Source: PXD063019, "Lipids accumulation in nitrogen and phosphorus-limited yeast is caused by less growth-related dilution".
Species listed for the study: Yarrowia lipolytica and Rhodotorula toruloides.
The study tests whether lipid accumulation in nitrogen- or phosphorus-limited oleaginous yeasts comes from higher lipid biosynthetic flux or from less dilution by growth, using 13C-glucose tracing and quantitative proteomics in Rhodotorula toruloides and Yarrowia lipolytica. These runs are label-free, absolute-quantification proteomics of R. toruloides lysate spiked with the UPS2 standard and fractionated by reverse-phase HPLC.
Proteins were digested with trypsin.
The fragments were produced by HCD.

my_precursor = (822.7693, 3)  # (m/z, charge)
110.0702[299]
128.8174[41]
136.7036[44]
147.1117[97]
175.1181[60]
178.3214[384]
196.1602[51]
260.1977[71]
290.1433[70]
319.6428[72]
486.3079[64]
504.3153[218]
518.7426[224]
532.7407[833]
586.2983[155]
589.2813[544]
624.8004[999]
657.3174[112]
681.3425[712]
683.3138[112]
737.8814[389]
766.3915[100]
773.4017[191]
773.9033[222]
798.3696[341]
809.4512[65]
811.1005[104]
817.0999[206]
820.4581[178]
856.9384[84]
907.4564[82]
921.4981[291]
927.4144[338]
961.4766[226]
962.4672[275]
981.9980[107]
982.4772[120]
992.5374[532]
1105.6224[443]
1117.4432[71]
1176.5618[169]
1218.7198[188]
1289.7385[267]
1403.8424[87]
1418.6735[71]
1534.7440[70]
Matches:
- NRDTVPDEHLALLATTTNPFLK, 0.99
PTMs: none
Monoisotopic mass: 2465.2914 Da
Precursor mass error: -2.2 ppm
Share of listed intensity explained: 74%
Order taken from the database: N1-V5, P6-D7, T16-N18, P19-F20
Matched peaks: 110.0702 (immonium H), 147.1117 (y1), 260.1977 (y2), 486.3079 (y4-H2O), 504.3153 (y4), 532.7407 (b9++), 586.2983 (b5), 589.2813 (b10++), 624.8004 (b11++), 681.3425 (b12++), 737.8814 (b13++), 773.4017 (b14++), 773.9033 (b14++ isotope), 798.3696 (b7), 817.0999 (precursor-NH3+++), 820.4581 (y7), 921.4981 (y8), 927.4144 (b8), 981.9980 (b18++), 992.5374 (y9), 1105.6224 (y10), 1218.7198 (y11), 1289.7385 (y12)